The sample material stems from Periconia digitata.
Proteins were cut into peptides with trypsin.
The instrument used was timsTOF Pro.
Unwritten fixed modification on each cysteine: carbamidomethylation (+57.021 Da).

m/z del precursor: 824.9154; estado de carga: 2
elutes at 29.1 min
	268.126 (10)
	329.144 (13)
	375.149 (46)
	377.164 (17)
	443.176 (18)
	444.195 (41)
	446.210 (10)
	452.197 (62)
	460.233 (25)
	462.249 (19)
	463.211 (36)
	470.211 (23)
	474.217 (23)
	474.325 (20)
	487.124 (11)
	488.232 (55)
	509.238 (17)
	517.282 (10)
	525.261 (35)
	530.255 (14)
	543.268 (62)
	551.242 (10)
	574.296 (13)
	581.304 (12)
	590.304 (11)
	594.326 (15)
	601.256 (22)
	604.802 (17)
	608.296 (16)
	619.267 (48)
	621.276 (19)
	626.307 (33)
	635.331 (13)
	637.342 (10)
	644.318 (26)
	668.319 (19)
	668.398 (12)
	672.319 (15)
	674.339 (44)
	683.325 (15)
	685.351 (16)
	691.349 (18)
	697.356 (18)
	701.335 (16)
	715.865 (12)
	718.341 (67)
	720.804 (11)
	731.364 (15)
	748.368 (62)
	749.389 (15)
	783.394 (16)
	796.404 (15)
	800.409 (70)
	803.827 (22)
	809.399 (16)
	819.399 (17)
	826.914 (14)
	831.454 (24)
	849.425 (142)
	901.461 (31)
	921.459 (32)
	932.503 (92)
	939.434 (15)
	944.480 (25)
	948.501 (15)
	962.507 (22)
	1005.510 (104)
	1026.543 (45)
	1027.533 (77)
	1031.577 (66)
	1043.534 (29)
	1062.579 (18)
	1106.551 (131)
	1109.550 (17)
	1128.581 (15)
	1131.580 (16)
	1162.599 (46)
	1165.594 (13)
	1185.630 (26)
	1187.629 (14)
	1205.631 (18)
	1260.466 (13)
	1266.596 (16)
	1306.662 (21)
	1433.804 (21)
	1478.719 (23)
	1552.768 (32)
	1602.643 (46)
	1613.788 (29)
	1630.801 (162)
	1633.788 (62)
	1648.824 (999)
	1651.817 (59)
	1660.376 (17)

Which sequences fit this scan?
GLGDTVTGVTGGLGDTTK (confident)

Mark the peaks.
375.15  int. GDTT
525.26  b6-H2O
543.27  b6
594.33  y13-H2O 2+
626.31  b7-H2O
644.32  b7
674.34  y7-NH3
683.33  b8-H2O
691.35  y7
701.34  b8
731.36  y8-NH3
748.37  y8
796.40  y17 2+
800.41  b9
849.43  y9
901.46  b10
948.50  y10
1005.51  y11
1106.55  y12
1128.58  b13
1185.63  b14
1187.63  y13-H2O
1205.63  y13
1306.66  y14
1478.72  y16
1648.82  p

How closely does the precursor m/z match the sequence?
-9.3 ppm, based on a calculated m/z of 824.9230.